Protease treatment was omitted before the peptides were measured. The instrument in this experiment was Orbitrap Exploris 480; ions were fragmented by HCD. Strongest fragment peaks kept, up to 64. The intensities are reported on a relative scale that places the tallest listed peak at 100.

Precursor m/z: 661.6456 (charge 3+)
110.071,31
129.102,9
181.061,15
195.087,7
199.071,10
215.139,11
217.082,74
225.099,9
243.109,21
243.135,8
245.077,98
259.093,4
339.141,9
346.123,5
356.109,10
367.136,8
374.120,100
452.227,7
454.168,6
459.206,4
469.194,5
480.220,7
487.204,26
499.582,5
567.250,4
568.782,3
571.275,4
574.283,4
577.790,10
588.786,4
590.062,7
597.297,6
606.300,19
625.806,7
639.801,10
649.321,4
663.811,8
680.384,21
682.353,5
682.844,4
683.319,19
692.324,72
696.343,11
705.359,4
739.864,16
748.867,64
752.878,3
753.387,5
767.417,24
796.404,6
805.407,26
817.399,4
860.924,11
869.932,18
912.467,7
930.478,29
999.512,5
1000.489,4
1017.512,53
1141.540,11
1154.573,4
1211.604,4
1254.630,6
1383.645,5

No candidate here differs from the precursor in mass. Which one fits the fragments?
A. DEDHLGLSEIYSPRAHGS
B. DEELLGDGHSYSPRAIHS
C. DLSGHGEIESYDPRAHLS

B; DEELLGDGHSYSPRAIHS. Matching b and y ions: 2 for A, 18 for B and 2 for C.

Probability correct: 99%
Marked peaks: 374.12: b3, 245.08: b2, 217.08: a2, 692.32: y13²⁺, 748.87: y14²⁺, 1017.51: y9, 110.07: Imm-H, 930.48: y8, 805.41: y15²⁺, 487.20: b4, 767.42: y7, 243.11: y2, 680.38: y6, 606.30: y11²⁺, 683.32: y13-H2O²⁺, 869.93: y16²⁺, 739.86: y14-H2O²⁺, 860.92: y16-H2O²⁺, 215.14: int EL-CO, 356.11: b3-H2O, 577.79: y10²⁺, 225.10: y2-H2O, 663.81: y12²⁺, 367.14: int GDGH, 243.14: int EL, 195.09: int GH, 912.47: y8-H2O, 796.40: y15-H2O²⁺, 597.30: y11-H2O²⁺, 1383.65: y13, 469.19: b4-H2O, 346.12: a3, 1154.57: y10, 1000.49: y9-NH3, 259.09: int EE, 1211.60: y11, 459.21: a4, 568.78: y10-H2O²⁺